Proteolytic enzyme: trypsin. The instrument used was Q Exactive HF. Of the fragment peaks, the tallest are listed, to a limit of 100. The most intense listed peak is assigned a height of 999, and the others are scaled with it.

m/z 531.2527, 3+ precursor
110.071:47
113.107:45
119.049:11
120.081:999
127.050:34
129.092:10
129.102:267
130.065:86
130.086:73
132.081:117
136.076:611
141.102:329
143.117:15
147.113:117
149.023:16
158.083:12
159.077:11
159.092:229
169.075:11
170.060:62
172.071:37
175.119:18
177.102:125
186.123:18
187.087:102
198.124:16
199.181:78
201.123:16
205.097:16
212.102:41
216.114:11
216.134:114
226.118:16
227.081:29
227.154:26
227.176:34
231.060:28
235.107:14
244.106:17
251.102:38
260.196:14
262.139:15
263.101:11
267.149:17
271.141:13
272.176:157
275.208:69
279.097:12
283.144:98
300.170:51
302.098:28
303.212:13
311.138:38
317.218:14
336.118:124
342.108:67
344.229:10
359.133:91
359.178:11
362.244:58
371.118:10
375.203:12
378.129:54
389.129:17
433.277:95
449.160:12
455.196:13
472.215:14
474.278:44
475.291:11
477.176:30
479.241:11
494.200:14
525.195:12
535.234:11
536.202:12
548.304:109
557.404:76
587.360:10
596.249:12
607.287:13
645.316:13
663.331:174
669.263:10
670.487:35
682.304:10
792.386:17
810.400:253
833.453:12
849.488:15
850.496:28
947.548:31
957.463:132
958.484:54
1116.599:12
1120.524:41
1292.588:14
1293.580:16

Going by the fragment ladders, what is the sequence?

The precursor is at m/z 531.2527, its charge is 3+, and its neutral mass is 1590.736 Da.

From a start of water plus a proton (19.018), the y ions read from the C-terminal end:
y1 147.113: +128.095 = K
y2 275.208: +128.095 = K
y3 362.244: +87.036 = S
y4 433.277: +71.033 = A
y5 548.304: +115.027 = D
y6 663.331: +115.027 = D
y7 810.400: +147.069 = F
y8 957.463: +147.063 = F
y9 1120.524: +163.061 = Y
y11 1292.588: +172.064 = possibly D + G (order not shown)
From: last y ion; to: whole peptide (MH+); difference: 299.16 = possibly L/I + W (order not shown)

Stepping through the b ions from the N-terminus, beginning from a proton (1.007):
b2 300.170: +299.163 = possibly L/I + W (order not shown)
b4 472.215: +172.045 = possibly D + G (order not shown)

Together the steps give <299.163><172.045>YFFDDASKK, with each open stretch written as its mass.

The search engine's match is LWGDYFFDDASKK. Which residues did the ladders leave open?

299.163 Da is LW, whose residues add up to 299.163.
172.045 Da is GD, whose residues add up to 172.048.
Total: 1590.735 Da calculated, 1590.736 Da from the precursor.

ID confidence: 90%
Competing matches: WLGDYFFDDASKK (5%)
What each peak is (top candidate):
mz,ion
120.081,imm F
129.102,y(1)-H2O
130.086,y(1)-NH3
136.076,imm Y
147.113,y(1)
159.077,internal AS
159.092,imm W
198.124,internal SK-H2O
216.114,internal WG-CO
216.134,internal SK
231.060,internal DD
235.107,internal FD-CO
244.106,internal WG
251.102,internal DY-CO
263.101,internal FD
272.176,a(2)
275.208,y(2)
279.097,internal DY
283.144,internal YF-CO
300.170,b(2)
302.098,internal DDA
311.138,internal YF
336.118,internal GDY
344.229,y(3)-H2O
359.133,internal WGD
362.244,y(3)
378.129,internal FDD
389.129,internal DDAS
433.277,y(4)
472.215,b(4)
479.241,y(8)^2
525.195,internal FFDD
548.304,y(5)
645.316,y(6)-H2O
663.331,y(6)
792.386,y(7)-H2O
810.400,y(7)
957.463,y(8)
1120.524,y(9)
1292.588,y(11)
1293.580,y(11) M+1